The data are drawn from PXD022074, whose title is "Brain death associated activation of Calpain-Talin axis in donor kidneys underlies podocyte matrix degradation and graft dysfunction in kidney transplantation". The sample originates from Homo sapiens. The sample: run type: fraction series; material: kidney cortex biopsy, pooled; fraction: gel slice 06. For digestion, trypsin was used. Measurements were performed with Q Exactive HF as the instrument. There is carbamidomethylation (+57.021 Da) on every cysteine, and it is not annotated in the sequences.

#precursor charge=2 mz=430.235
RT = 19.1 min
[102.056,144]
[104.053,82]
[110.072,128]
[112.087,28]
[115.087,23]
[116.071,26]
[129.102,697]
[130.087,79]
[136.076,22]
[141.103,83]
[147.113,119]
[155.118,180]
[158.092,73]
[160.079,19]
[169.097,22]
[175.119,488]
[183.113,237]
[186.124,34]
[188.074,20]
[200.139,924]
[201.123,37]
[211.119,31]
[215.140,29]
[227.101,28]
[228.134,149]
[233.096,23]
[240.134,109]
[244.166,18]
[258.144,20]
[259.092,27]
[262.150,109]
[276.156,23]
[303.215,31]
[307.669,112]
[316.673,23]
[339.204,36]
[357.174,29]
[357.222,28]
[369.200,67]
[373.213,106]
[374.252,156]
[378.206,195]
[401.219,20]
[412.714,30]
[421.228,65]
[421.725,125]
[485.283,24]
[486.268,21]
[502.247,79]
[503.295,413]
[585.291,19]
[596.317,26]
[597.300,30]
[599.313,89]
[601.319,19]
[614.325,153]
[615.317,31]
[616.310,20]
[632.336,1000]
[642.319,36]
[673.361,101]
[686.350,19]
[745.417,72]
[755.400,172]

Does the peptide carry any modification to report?
No reportable modification.

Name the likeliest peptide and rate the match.
NLEEAKR - 0.99

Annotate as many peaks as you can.
mz,ion
175.119,y(1)
303.215,y(2)
374.252,y(3)
503.295,y(4)
632.336,y(5)
316.673,y(5)++
745.417,y(6)
373.213,y(6)++
228.134,b(2)
357.174,b(3)
158.092,y(1)-NH3
357.222,y(3)-NH3
485.283,y(4)-H2O
486.268,y(4)-NH3
614.325,y(5)-H2O
615.317,y(5)-NH3
307.669,y(5)-H2O++
200.139,a(2)
421.228,precursor-H2O++
421.725,precursor-NH3++
259.092,EE internal
102.056,Imm-E
112.087,Imm-R-NH3

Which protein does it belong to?
ATP-dependent translocase ABCB1 (ABCB1, P08183), residues 280 to 286.

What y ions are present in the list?
y1, y2, y3, y4, y5 and y6.